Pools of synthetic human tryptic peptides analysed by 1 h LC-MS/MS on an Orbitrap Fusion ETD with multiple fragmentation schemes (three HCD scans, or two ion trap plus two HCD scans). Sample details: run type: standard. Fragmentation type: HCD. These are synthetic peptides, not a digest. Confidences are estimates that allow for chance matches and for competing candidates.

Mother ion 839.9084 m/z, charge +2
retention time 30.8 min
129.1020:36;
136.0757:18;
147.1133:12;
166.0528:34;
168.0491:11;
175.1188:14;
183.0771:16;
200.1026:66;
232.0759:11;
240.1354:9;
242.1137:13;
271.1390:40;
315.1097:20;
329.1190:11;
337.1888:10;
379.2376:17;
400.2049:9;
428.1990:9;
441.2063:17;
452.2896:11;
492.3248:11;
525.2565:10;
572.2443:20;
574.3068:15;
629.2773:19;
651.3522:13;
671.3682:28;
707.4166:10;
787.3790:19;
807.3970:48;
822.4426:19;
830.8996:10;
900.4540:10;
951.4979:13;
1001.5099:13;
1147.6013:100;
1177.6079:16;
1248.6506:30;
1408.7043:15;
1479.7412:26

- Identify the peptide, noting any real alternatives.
  AQAC[+57.0215]TPVEDMSKLTK, 0.99

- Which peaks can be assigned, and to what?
  * 129.1020 = y1-H2O
* 147.1133 = y1
* 183.0771 = b2-NH3
* 200.1026 = b2
* 232.0759 = int. AC[+57.0215]
* 271.1390 = b3
* 572.2443 = int. PVEDM
* 574.3068 = y10^2
* 629.2773 = b6
* 707.4166 = y6
* 822.4426 = y7
* 830.8996 = prec-H2O^2
* 951.4979 = y8
* 1147.6013 = y10
* 1248.6506 = y11
* 1408.7043 = y12
* 1479.7412 = y13

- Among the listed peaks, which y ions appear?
  y1, y6, y7, y8, y10, y11, y12 and y13.

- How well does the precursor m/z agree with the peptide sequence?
  Taking 839.9106 as the calculated m/z, the error equals -2.6 ppm.

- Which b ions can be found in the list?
  b2, b3 and b6.

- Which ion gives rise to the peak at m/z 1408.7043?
  Ion y12 is the peak at m/z 1408.7043: the last 12 residues (CTPVEDMSKLTK), charge 1+.